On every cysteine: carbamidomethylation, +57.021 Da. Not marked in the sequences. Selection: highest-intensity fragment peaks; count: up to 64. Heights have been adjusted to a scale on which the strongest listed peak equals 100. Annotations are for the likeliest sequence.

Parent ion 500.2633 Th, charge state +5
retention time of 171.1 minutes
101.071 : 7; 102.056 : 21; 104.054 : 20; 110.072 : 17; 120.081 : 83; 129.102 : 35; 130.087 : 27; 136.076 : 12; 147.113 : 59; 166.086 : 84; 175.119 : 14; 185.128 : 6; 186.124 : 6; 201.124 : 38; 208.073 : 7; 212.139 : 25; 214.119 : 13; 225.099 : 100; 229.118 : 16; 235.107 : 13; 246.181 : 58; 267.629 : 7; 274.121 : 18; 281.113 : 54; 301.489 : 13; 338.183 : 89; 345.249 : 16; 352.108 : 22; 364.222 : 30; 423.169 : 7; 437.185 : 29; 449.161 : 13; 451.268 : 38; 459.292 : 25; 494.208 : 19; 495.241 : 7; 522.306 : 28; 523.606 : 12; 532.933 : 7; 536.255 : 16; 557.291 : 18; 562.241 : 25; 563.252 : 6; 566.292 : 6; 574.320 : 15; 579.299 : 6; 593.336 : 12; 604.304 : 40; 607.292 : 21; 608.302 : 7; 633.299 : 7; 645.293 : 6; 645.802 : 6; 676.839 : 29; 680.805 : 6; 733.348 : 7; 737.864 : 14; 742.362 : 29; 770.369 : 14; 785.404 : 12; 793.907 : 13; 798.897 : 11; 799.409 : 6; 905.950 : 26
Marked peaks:
- 147.113: y1
- 246.181: y2
- 345.249: y3
- 459.292: y4
- 574.320: y5
- 225.099: b2
- 338.183: b3
- 451.268: b4
- 522.306: b5
- 593.336: b6
- 608.302: b11^2
- 676.839: b12^2
- 742.362: b13^2
- 495.241: b13^3
- 798.897: b14^2
- 532.933: b14^3
- 905.950: b16^2
- 604.304: b16^3
- 129.102: y1-H2O
- 130.087: y1-NH3
- 557.291: y5-NH3
- 785.404: y7-NH3
- 733.348: b13-H2O^2
- 185.128: internal IA
- 186.124: internal NV-CO
- 201.124: internal DL-CO
- 214.119: internal NV
- 229.118: internal DL
- 102.056: immonium E
- 104.054: immonium M
- 110.072: immonium H
First choice: SHIIAAEENLHHMIVDLDNVVK - 99%
PTMs: none
Theoretical neutral mass: 2496.2795 Da
Precursor error: +0.2 ppm
Matched intensity: 57%
Backbone bonds with an ion: 15 of 21
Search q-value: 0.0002

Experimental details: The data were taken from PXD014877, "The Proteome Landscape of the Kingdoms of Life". Proteins were subjected to digestion with trypsin. Acquired on Q Exactive with HCD.